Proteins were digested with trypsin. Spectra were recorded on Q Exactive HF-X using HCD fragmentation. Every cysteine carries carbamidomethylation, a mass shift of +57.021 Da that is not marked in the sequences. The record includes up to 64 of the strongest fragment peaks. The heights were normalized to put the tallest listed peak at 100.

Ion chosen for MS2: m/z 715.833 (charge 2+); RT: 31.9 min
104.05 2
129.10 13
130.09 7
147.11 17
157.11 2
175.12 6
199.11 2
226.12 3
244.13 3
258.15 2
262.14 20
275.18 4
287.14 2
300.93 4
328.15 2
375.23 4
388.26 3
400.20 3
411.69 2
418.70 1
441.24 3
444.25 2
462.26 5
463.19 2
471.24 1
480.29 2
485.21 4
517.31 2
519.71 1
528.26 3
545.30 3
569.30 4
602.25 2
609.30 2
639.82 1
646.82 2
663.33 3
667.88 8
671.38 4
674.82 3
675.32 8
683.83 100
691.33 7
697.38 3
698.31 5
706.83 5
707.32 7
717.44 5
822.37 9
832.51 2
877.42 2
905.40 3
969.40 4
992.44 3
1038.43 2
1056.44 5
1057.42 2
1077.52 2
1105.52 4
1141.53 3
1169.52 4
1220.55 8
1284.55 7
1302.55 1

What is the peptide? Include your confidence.
RNEQYMM[+15.9949]SLDK 0.99

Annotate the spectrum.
[(104.05, "immonium M"), (129.10, "y1-H2O"), (130.09, "y1-NH3"), (147.11, "y1"), (244.13, "y2-H2O"), (262.14, "y2"), (375.23, "y3"), (400.20, "b3"), (411.69, "b6 2+"), (444.25, "y4-H2O"), (462.26, "y4"), (463.19, "internal-M[+15.9949]SLD"), (485.21, "b7 2+"), (519.71, "b8-H2O 2+"), (528.26, "b4"), (545.30, "y5-CH4SO"), (609.30, "y5"), (663.33, "a5"), (683.83, "precursor-CH4SO 2+"), (691.33, "b5"), (706.83, "precursor-H2O 2+"), (707.32, "precursor-NH3 2+"), (822.37, "b6"), (905.40, "b7-CH4SO"), (969.40, "b7"), (992.44, "b8-CH4SO"), (1038.43, "b8-H2O"), (1056.44, "b8"), (1105.52, "b9-CH4SO"), (1141.53, "a9"), (1169.52, "b9"), (1220.55, "b10-CH4SO"), (1284.55, "b10")]

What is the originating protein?
DUF1129 family protein (RAK27_13035, A0AAW9K756, Carnobacterium maltaromaticum), residues 23 to 33.

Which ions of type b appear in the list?
b3, b4, b5, b6, b7, b8, b9 and b10.

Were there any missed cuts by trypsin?
1 missed: after R1.

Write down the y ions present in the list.
y1, y2, y3, y4 and y5.